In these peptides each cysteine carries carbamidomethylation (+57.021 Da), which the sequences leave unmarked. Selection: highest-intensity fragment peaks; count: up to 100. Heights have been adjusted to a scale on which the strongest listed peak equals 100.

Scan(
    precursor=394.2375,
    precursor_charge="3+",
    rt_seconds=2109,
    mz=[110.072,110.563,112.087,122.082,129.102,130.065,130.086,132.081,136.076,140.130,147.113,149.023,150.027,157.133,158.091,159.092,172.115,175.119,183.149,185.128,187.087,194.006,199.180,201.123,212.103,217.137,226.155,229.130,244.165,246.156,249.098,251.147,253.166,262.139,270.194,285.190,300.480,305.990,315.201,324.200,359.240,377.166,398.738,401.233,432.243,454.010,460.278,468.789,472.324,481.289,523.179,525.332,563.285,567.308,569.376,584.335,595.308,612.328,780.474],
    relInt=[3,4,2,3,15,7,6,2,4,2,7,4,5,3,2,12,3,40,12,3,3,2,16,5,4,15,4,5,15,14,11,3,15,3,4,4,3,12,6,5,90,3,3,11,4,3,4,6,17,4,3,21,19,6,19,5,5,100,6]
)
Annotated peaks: 112.087 immonium R-NH3, 157.133 int(LA-CO), 158.091 y1-NH3, 175.119 y1, 185.128 int(LA), 212.103 int(PN), 217.137 a2, 229.130 y2-NH3, 246.156 y2, 270.194 int(LR), 285.190 y5++, 359.240 y3, 401.233 b3, 460.278 y8-NH3++, 468.789 y8++, 472.324 y4, 481.289 int(LRPN), 525.332 y9++, 569.376 y5, 584.335 a5, 612.328 b5, 780.474 y7
Best candidate: MLRPNPILAR
Confidence in the match: high
Chemical formula: C52H93N17O12S
Calculated monoisotopic mass: 1179.6910 Da
Intensity explained: 61%
Backbone bonds with an ion: 8 of 9
Measured neutral mass: 1179.691 Da
Order not fixed by the main ion series: P4-N5

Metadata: Sample source (organism): Homo sapiens. The technique used to fragment the peptides was HCD.